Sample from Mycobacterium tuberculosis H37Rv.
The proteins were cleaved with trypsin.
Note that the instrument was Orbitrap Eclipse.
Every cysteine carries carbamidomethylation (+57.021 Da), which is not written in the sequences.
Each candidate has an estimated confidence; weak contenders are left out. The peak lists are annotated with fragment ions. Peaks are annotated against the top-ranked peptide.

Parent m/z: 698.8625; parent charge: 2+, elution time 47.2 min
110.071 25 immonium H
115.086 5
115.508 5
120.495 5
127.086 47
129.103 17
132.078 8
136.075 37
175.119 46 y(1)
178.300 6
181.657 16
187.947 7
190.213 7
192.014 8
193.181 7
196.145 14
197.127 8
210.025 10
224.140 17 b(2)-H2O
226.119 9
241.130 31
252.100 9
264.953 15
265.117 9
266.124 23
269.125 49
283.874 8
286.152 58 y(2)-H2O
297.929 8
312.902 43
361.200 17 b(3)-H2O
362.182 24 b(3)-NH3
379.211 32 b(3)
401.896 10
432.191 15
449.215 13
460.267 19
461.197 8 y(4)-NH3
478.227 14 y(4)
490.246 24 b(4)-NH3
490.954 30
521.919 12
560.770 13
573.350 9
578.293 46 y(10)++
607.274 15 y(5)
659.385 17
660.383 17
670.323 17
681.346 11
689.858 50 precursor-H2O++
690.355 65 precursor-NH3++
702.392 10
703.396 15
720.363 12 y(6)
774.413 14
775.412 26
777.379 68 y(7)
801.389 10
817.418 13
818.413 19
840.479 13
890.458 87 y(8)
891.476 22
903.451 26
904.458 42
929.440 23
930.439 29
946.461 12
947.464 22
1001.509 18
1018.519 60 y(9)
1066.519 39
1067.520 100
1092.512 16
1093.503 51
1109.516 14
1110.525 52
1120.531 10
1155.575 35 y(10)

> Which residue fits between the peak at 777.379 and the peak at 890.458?
gap=113.079; residue=leucine or isoleucine (L/I); residue mass=113.084

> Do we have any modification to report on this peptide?
No modification to report.

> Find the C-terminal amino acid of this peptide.
R = arginine.

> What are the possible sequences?
QLHQLGLESSER (almost certain, 99%)

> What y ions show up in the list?
y1, y4, y5, y6, y7, y8, y9 and y10.

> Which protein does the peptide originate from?
Conserved protein (Rv0047c, P71704), residues 147 to 158.

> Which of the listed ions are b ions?
b3.

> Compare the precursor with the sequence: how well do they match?
From the calculated m/z, 698.8626, an error of -0.1 ppm follows.